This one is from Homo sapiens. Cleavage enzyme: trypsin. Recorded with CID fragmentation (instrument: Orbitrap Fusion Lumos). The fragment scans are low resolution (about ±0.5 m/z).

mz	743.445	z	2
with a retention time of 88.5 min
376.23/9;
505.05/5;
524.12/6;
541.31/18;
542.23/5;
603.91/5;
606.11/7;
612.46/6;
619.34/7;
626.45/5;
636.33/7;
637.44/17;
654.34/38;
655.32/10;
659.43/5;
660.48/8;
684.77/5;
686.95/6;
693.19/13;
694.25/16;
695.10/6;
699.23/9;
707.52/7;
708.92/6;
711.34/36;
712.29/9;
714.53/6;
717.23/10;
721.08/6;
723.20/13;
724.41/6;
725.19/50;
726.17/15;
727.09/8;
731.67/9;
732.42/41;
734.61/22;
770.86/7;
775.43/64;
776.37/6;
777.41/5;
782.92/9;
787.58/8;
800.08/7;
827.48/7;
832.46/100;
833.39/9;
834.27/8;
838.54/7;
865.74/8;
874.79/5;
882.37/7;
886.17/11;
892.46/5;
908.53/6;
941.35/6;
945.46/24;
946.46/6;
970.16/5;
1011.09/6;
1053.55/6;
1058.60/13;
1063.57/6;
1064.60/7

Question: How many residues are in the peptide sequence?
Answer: 13 amino acid residues.

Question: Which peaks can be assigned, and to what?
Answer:
  376.23 y1 +K[TMT6plex]
  775.43 y6
  832.46 y7 +G
  945.46 y8 +L
  1058.60 y9 +L
  541.31 b5
  654.34 b6 +L
  711.34 b7 +G
  1053.55 b11
  636.33 b6-18
  637.44 b6-17
  892.46 b9-17
  734.61 parent-18^2
  542.23 b5 isotope
  655.32 b6 isotope
  712.29 b7 isotope
  776.37 y6 isotope
  833.39 y7 isotope
  946.46 y8 isotope

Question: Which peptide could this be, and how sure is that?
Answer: SNILLLGPTGSGK[TMT6plex] (0.99)

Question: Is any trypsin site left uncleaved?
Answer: No.

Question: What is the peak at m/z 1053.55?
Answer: m/z 1053.55 is assigned as b11, that is, the first 11 residues (SNILLLGPTGS), charge 1+.

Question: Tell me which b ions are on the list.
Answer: b5, b6, b7 and b11.